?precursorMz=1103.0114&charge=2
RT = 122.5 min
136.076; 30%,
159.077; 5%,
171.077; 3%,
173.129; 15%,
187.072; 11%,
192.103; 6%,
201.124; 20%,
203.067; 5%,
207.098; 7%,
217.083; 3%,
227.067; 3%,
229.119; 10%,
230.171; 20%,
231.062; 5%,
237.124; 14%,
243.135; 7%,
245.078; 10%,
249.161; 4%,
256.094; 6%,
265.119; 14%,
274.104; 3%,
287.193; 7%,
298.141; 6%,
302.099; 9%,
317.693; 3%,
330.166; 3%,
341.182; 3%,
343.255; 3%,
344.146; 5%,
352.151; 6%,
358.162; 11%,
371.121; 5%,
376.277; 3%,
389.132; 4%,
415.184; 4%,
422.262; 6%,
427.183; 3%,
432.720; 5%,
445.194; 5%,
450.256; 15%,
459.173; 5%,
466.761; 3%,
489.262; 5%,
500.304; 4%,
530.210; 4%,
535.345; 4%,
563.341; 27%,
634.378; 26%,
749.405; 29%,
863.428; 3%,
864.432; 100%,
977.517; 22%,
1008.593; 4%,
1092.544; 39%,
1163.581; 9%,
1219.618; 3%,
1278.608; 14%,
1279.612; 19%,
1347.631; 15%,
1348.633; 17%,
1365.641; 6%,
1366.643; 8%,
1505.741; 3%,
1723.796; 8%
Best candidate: (+229.16)-GYLADDIDADSLEDIYTS
Match probability: 99%
Share of listed intensity explained: 88%; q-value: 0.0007; From protein: Large ribosomal subunit protein uL18 (RPL5, P26321); Location: 225-242; Taxon: Saccharomyces cerevisiae; Measured neutral mass: 2204.008 Da; Specificity: one end was not made by the enzyme
Fragment matches: {"136.076": "Imm-Y", "159.077": "internal-AD-CO", "173.129": "internal-SL-CO", "187.072": "internal-AD", "201.124": "internal-SL", "203.067": "internal-DS", "207.098": "y2", "217.083": "internal-ED-CO", "227.067": "internal-ED-H2O", "229.119": "internal-DI", "230.171": "tag ion", "231.062": "internal-DD", "237.124": "internal-YT-CO", "243.135": "internal-LE", "245.078": "internal-ED", "256.094": "internal-ADS-H2O", "265.119": "internal-YT", "274.104": "internal-ADS", "287.193": "b1", "302.099": "internal-ADD", "330.166": "internal-SLE", "344.146": "internal-DDI", "352.151": "y3-H2O", "358.162": "internal-LED", "389.132": "internal-DADS", "415.184": "internal-LADD", "422.262": "a2", "445.194": "internal-DSLE", "450.256": "b2", "459.173": "internal-DDID", "535.345": "a3", "563.341": "b3", "634.378": "b4", "749.405": "b5", "864.432": "b6", "977.517": "b7", "1092.544": "b8", "1163.581": "b9", "1278.608": "b10", "1279.612": "b10 13C", "1347.631": "b11-H2O", "1348.633": "b11-H2O 13C", "1365.641": "b11", "1366.643": "b11 13C"}

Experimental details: Material from Saccharomyces cerevisiae was analysed. Recorded for this sample: strain: BY4743 (diploid); material: isolated nuclei. The peptides come from proteins digested with trypsin. Recorded on Q Exactive.